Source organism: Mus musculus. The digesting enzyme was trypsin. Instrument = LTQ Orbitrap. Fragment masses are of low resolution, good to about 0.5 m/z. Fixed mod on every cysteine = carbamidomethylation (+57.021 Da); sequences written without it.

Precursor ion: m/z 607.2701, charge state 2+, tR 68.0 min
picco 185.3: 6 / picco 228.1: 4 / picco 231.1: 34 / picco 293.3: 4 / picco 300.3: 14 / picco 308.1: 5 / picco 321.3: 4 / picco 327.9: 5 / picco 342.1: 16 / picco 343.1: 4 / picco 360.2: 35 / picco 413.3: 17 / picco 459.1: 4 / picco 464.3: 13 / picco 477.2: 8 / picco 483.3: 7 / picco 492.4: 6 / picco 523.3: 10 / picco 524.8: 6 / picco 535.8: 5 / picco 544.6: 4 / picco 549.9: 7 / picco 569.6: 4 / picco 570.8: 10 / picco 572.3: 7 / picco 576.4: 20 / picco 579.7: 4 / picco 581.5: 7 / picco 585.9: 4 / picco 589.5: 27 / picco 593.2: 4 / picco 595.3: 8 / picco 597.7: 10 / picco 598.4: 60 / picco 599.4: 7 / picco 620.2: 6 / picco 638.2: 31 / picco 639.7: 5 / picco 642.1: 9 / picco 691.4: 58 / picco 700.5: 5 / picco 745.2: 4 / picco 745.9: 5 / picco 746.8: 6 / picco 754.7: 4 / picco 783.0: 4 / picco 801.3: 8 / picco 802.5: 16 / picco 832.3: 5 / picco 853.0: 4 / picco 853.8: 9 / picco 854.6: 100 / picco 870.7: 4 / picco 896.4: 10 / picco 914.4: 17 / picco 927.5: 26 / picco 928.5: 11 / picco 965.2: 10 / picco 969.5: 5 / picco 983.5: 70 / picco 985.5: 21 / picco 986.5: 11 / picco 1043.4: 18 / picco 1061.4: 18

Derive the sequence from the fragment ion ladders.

The precursor is at m/z 607.2701, its charge is 2+, and its neutral mass is 1212.526 Da.

y series, read from the C-terminus, beginning at water plus a proton (19.018):
y ion 300.3: +281.3 = unidentified residues
y ion 413.3: +113.0 = L/I
y ion 576.4: +163.1 = Y
y ion 691.4: +115.0 = D
y ion 854.6: +163.2 = Y
y ion 983.5: +128.9 = E
What remains between the final y ion and the whole peptide (MH+)? 230.0 = perhaps D + D, or E + T, or M + V (order unknown)

b-ion series, N-terminus onward, starting at 1.007 (a proton):
b2 231.1: +230.1 = perhaps D + D, or E + T, or M + V (order unknown)
b3 360.2: +129.1 = E
b4 523.3: +163.1 = Y
b5 638.2: +114.9 = D
b6 801.3: +163.1 = Y
b7 914.4: +113.1 = L/I
b8 1061.4: +147.0 = F
MH+ less water exceeds the last b ion by 134.1, corresponding to unidentified residues

The steps fix (230.1 Da)EYDYLF(134.1 Da), where a mass stands for residues that they leave open. Mass does not tell L from I, so L stands for either.

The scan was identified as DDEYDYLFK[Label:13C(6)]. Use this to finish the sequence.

230.1 Da is DD, whose residues add up to 230.054.
134.1 Da is K[Label:13C(6)], whose residues add up to 134.115.
The peptide's calculated mass is 1212.528 Da.

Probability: 99%
Interpreted peaks:
y6+: 854.6
y7+: 983.5
precursor-H2O++: 598.4
y5+: 691.4
b3+: 360.2
b2+: 231.1
b5+: 638.2
y4+: 576.4
b8+: 1061.4
b8-H2O+: 1043.4
y3+: 413.3
b7+: 914.4
b3-H2O+: 342.1
y2+: 300.3
b7-H2O+: 896.4
b4+: 523.3
b6+: 801.3
y8++: 549.9
b5-H2O+: 620.2
y7++: 492.4